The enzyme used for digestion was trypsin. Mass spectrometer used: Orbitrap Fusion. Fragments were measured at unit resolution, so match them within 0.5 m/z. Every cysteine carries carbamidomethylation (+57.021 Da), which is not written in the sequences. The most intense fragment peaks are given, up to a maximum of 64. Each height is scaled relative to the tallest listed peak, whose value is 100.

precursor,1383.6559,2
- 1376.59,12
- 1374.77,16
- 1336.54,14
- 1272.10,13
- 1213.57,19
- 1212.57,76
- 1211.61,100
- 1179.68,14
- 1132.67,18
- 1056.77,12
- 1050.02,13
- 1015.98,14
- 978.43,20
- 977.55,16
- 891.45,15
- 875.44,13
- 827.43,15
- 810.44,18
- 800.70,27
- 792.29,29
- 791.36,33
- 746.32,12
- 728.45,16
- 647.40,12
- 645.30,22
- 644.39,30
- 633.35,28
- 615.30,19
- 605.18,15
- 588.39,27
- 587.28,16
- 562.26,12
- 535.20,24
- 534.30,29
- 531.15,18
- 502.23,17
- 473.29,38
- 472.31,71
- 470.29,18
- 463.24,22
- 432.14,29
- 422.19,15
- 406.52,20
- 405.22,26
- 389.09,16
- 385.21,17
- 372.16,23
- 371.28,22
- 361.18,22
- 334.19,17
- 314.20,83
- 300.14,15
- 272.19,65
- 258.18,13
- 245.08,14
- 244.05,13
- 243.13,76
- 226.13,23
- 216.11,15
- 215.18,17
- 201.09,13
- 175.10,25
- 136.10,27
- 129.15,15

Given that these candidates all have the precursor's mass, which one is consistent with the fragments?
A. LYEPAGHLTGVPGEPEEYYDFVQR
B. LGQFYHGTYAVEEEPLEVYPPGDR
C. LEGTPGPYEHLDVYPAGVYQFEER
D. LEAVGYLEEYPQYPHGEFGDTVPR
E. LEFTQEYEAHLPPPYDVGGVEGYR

D, i.e. LEAVGYLEEYPQYPHGEFGDTVPR. b and y ions with a match: 4 for A, 3 for B, 3 for C, 17 for D and 4 for E.

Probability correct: 0.99
Fragment ions: y(1) = 175.10; y(2) = 272.19; y(3) = 371.28; y(4) = 472.31; y(5) = 587.28; y(6) = 644.39; y(7) = 791.36; y(9) = 977.55; y(11) = 1211.61; b(2) = 243.13; b(3) = 314.20; b(5) = 470.29; b(6) = 633.35; b(7) = 746.32; b(8) = 875.44; b(6)-H2O = 615.30; b(7)-H2O = 728.45; a(2) = 215.18; a(4) = 385.21; imm. Y = 136.10; y(11) iso1 = 1212.57